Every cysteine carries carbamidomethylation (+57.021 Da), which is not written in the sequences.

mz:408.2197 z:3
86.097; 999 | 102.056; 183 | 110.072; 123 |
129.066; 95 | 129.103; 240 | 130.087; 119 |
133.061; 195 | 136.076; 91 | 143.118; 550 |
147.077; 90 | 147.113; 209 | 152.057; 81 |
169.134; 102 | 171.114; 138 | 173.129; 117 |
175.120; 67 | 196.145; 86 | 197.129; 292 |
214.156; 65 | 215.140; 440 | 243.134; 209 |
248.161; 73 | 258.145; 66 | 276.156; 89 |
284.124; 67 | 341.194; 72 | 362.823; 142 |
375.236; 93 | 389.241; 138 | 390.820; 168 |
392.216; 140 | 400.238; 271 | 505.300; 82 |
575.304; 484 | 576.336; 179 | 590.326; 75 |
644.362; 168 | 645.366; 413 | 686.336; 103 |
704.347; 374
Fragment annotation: y1+ +K = 147.113; y3+ +HG = 341.194; y1-H2O+ = 129.103; y1-NH3+ = 130.087; a2+ = 147.077; imm(H) = 110.072
Proposed peptide: SSPPVVDTVHGK
Certainty: long shot
Alternative assignments: KALAAGGYDVEK via the M+1 peak, long shot; LQDKNSFLEK via the M+1 peak, long shot
Precursor neutral mass: 1221.637 Da

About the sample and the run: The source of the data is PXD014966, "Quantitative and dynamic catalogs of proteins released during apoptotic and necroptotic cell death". Sample source (organism): Homo sapiens. Experimental condition: time: 3 h; method: label-free. The proteins were cleaved with trypsin. Fragmented using HCD.